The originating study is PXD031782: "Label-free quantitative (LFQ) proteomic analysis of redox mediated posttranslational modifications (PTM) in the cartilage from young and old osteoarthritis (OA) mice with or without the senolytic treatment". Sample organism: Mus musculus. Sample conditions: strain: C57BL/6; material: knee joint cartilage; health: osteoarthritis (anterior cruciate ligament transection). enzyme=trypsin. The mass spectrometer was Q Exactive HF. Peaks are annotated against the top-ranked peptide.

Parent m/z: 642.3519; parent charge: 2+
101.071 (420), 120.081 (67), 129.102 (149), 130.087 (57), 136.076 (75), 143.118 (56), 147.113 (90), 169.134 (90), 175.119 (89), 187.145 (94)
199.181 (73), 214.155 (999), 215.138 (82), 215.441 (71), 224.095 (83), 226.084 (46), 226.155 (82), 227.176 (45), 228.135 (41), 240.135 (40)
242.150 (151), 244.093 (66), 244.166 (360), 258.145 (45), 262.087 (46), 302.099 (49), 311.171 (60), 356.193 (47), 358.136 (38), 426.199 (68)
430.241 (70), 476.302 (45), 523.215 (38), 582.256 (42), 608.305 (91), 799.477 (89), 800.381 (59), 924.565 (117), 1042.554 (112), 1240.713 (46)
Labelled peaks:
* 147.113 = y1 +K
* 244.166 = y2 +P
* 1042.554 = y10
* 242.150 = b2 +[Carbamidomethyl]-AL
* 356.193 = b3 +N
* 129.102 = y1-H2O
* 130.087 = y1-NH3
* 226.155 = y2-H2O
* 582.256 = b6-NH3
* 101.071 = a1
* 214.155 = a2
* 226.084 = internal-NE-H2O
* 228.135 = internal-LN
* 244.093 = internal-NE
* 358.136 = internal-NEGG
Candidate sequences:
1. [Carbamidomethyl]-ALNEGGLQSIPK [very weak, 35%]
Precursor neutral mass: 1282.689 Da